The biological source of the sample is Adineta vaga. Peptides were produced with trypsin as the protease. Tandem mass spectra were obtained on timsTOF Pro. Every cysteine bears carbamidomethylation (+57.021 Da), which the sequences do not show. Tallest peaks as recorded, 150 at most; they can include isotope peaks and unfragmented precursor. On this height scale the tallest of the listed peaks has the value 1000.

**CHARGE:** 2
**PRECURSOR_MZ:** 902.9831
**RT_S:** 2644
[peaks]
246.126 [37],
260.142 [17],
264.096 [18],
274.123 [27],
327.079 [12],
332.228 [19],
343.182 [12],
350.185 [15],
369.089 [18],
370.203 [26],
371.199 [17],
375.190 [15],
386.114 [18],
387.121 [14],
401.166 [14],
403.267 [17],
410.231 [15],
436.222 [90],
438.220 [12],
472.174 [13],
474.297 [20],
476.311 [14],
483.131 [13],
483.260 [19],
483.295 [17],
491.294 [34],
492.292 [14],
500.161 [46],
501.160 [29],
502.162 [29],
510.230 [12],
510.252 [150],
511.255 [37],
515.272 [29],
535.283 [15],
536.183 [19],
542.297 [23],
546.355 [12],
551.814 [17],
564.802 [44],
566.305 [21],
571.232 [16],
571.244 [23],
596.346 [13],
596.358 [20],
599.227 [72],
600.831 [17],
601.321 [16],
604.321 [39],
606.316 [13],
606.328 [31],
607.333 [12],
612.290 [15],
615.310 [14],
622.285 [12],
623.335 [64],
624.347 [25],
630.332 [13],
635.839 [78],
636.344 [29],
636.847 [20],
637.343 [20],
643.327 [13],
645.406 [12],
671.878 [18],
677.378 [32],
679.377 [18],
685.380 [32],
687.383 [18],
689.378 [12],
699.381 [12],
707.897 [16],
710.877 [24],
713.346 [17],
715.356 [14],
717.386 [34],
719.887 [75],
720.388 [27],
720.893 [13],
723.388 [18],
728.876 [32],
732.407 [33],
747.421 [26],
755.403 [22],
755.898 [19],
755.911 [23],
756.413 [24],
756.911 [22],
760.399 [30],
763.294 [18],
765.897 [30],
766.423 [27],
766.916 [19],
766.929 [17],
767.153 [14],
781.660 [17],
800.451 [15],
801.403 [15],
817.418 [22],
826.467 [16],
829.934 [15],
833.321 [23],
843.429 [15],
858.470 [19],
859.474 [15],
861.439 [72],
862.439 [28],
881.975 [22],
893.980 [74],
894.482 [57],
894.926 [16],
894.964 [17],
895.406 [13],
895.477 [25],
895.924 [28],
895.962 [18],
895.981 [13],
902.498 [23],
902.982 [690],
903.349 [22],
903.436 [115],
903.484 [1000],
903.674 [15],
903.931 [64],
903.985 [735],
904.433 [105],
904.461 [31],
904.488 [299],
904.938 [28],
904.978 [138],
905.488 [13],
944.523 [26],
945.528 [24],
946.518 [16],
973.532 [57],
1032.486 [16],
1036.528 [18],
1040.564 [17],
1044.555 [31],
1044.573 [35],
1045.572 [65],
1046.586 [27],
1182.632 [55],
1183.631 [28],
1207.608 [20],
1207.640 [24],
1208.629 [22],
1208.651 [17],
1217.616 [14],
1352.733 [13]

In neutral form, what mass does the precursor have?
1803.952 Da, from (m/z − 1.00728) × 2.

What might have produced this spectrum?
CIVHLHTPAVAAVSAMK
Confidence: 99%

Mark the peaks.
246.126 → a2
260.142 → y2-H2O
274.123 → b2
436.222 → y4
510.252 → b4
511.255 → b4 iso1
515.272 → b9(2+)
535.283 → y5
564.802 → b10(2+)
606.328 → y6
607.333 → y6 iso1
623.335 → b5
635.839 → b12(2+)
636.344 → b12(2+) iso1
636.847 → b12(2+) iso2
637.343 → b12(2+) iso3
685.380 → b13(2+)
707.897 → y14-H2O(2+)
719.887 → b14-H2O(2+)
720.388 → b14-H2O(2+) iso1
720.893 → b14-H2O(2+) iso2
755.403 → b15-H2O(2+)
755.898 → b15-H2O(2+) iso1
755.911 → b15-H2O(2+) iso1
756.413 → b15-H2O(2+) iso2
756.911 → b15-H2O(2+) iso3
760.399 → b6
766.423 → y15(2+)
766.929 → y15(2+) iso1
829.934 → b16(2+)
843.429 → b7-H2O
861.439 → b7
862.439 → b7 iso1
893.980 → prec-H2O(2+)
894.482 → prec-H2O(2+) iso1
902.982 → prec(2+)
903.484 → prec(2+) iso1
903.985 → prec(2+) iso2
904.488 → prec(2+) iso3
944.523 → y10
945.528 → y10 iso1
1045.572 → y11
1182.632 → y12
1183.631 → y12 iso1

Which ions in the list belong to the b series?
b2, b4, b5, b6, b7, b9, b10, b12, b13 and b16.

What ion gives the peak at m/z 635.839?
Assignment for m/z 635.839: b12(2+), i.e. the first 12 residues (CIVHLHTPAVAA), charge 2+.